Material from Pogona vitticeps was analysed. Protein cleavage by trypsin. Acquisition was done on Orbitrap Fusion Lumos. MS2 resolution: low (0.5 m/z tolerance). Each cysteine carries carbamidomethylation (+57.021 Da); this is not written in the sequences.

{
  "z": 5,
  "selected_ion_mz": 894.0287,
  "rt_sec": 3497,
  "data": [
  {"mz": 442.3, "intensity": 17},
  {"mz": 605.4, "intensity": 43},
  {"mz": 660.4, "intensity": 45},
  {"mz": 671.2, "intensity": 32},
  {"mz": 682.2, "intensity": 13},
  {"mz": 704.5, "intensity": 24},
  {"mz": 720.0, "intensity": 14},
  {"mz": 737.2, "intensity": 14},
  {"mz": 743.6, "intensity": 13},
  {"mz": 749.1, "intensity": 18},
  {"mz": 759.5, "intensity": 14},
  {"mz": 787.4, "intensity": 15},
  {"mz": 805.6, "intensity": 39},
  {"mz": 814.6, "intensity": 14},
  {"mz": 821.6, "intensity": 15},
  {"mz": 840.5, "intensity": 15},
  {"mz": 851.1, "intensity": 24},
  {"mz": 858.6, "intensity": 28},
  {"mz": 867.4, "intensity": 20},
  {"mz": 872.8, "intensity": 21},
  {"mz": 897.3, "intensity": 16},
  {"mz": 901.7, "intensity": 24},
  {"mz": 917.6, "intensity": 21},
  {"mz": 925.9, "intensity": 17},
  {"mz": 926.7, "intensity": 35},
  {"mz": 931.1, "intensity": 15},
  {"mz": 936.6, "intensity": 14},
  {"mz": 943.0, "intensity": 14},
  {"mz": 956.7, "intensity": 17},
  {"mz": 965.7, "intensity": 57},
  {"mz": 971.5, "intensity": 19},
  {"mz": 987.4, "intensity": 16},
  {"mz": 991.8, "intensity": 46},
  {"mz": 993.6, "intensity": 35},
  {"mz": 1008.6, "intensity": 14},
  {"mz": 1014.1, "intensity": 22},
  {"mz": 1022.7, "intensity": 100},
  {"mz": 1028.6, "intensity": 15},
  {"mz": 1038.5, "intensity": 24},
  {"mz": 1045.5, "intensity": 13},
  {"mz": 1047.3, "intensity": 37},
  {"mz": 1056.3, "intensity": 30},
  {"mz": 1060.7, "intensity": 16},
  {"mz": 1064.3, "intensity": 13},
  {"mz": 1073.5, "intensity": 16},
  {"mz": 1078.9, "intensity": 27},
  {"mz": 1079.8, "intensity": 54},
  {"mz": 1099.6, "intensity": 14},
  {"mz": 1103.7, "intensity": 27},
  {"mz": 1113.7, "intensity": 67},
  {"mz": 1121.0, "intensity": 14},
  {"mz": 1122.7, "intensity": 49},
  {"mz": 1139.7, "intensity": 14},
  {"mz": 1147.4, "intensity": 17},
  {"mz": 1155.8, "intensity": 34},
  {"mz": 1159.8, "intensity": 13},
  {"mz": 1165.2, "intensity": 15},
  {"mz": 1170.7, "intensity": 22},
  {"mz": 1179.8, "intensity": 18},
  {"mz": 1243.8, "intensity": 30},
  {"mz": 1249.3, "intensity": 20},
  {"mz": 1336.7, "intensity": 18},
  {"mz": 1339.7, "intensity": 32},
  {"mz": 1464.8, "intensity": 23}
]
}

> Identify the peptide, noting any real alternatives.
- RQIFDPTLGMEHCDTQNISLQMGSNKGASQQGMTVYGLPR	0.99

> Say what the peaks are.
y4: 442.3
y5: 605.4
b5: 660.4
y6: 704.5
y7: 805.6
b7-H2O: 840.5
b14^2: 851.1
b7: 858.6
b15^2: 901.7
y8: 936.6
b16^2: 965.7
b8: 971.5
y19^2: 991.8
y9: 993.6
b17^2: 1022.7
b9: 1028.6
b29^3: 1073.5
b19^2: 1122.7
y22^2: 1155.8
b10: 1159.8
y12: 1336.7
y14: 1464.8

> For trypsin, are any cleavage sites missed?
2; cleavage was missed after R1 and K26.

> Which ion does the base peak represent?
Ion b17^2 is the peak at m/z 1022.7: the first 17 residues (RQIFDPTLGMEHCDTQN), charge 2+.